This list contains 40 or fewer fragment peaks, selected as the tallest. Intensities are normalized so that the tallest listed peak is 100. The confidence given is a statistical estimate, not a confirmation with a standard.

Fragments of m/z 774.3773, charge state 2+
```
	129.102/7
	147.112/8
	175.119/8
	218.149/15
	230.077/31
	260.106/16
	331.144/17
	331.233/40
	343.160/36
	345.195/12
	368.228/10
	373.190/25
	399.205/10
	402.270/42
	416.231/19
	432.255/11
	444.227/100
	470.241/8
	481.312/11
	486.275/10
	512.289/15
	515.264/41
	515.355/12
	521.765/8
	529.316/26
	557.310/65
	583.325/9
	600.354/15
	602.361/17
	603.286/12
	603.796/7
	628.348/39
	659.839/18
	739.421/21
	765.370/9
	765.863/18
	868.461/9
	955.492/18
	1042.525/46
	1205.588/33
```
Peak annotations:
- y1, 175.119
- y4, 432.255
- y6, 602.361
- y7, 739.421
- y8, 868.461
- y9, 955.492
- y10, 1042.525
- y10(2+), 521.765
- y11, 1205.588
- y12(2+), 659.839
- b2, 230.077
- b3, 343.160
- parent-18(2+), 765.370
- parent-17(2+), 765.863
Assignment: NDLYSSEHGIGSIR - confident, 99%
PTMs: none
Theoretical neutral mass: 1546.7376 Da
Mass error: +1.6 ppm
Share of listed intensity explained: 32%
Bonds covered: 9 of 13
Stretches of unproven order: N1-D2, G9-I10, G11-I13

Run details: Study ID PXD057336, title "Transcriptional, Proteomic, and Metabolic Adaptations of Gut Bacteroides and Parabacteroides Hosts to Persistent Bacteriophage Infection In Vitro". The digestion used trypsin. Spectra were acquired by HCD fragmentation; the instrument was Orbitrap Exploris 480.